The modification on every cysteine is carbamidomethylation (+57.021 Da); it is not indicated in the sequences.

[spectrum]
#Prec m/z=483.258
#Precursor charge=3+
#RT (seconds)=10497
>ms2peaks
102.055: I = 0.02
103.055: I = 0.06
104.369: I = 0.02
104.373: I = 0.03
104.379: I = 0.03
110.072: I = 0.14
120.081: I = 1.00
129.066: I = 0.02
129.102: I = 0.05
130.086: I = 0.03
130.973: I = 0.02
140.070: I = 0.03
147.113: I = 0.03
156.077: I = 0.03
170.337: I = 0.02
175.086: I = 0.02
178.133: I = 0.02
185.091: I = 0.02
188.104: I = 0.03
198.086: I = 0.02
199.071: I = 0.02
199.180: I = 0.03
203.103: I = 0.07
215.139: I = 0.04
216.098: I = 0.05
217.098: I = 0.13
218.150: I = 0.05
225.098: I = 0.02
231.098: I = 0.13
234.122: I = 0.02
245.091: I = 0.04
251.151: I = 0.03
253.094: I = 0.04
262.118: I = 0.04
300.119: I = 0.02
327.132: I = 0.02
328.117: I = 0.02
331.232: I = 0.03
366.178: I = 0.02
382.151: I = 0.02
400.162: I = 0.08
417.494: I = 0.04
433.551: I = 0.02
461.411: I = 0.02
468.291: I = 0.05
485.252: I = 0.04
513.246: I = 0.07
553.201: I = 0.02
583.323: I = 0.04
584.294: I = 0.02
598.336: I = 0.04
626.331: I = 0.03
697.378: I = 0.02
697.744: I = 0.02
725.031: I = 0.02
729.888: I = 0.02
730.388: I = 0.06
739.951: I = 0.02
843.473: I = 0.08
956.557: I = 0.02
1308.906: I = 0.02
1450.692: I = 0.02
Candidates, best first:
1. FNTEILFDHIAK	secure
Formula: C68H102N16O19 | Calculated mass: 1446.7507 Da | Matched intensity: 70% | Cleavages seen: 9 of 11 | Source protein: Thioredoxin reductase (trxB, A0A0H3LZB7) | Residues: 76-87 | Neutral mass: 1446.752 Da | Order taken from the database: F1-N2, T3-E4
Peaks accounted for:
147.113	y1
218.150	y2
331.232	y3
468.291	y4
583.323	y5
730.388	y6
843.473	y7
956.557	y8
262.118	b2
129.102	y1-H2O
130.086	y1-NH3
245.091	b2-NH3
234.122	a2
188.104	NT-CO internal
198.086	NT-H2O internal
203.103	TE-CO internal
216.098	NT internal
225.098	DH-CO internal
231.098	TE internal
251.151	HI internal
253.094	DH internal
366.178	DHI internal
400.162	FDH internal
513.246	LFDH internal
102.055	imm E
110.072	imm H
120.081	imm F

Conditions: Sample species: Bordetella bronchiseptica. Sample details: material: cells; medium: Stainer-Scholte medium. Enzymatic digestion was performed using trypsin. The instrument was Q Exactive.